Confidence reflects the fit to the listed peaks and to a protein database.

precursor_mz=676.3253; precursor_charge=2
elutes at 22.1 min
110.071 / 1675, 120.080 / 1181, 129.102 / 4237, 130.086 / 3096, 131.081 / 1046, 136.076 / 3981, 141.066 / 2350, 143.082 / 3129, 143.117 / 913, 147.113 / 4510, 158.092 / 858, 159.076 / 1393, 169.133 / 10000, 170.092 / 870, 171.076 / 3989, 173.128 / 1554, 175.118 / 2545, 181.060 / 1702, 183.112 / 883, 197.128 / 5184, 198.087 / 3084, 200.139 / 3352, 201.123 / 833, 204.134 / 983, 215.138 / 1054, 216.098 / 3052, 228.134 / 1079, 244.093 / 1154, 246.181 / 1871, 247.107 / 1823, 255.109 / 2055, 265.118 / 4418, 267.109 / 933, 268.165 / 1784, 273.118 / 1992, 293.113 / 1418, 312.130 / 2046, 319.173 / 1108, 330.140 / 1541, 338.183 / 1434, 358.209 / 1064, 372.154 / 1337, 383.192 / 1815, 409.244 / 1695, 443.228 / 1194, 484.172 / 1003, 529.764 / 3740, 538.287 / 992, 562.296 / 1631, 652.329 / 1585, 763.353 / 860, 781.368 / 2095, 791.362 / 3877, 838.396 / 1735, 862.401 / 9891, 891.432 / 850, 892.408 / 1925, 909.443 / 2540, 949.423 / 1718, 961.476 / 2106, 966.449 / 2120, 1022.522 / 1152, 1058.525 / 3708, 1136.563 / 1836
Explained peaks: 147.113 -> y1+ | 246.181 -> y2+ | 409.244 -> y3+ | 538.287 -> y4+ | 652.329 -> y5+ | 781.368 -> y6+ | 1022.522 -> y8+ | 1136.563 -> y9+ | 216.098 -> b2+ | 330.140 -> b3+ | 443.228 -> b4+ | 129.102 -> y1-H2O+ | 130.086 -> y1-NH3+ | 892.408 -> y7-NH3+ | 198.087 -> b2-H2O+ | 312.130 -> b3-H2O+ | 136.076 -> Imm-Y
Suggested sequence: (+57.02)-GTNIQENEYVK
Confidence: likely, 70%
Next best: n/a
Precursor neutral mass: 1350.636 Da

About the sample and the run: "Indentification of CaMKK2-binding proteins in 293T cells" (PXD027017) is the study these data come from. Sampled organism(s): Homo sapiens. Affinity pull-down of Flag-tagged CaMKK2 from 293T cells under cystine starvation to identify CaMKK2-binding proteins. Flag-CaMKK2 immunoprecipitate is compared with an empty vector Flag control. Experimental condition: strain: HEK293T; material: cells; genotype: Flag empty vector; treatment: pull-down control (Flag empty vector); extract: anti-Flag immunoprecipitate. Proteolysis was carried out with trypsin. The spectra come from Q Exactive, and fragmentation was by HCD.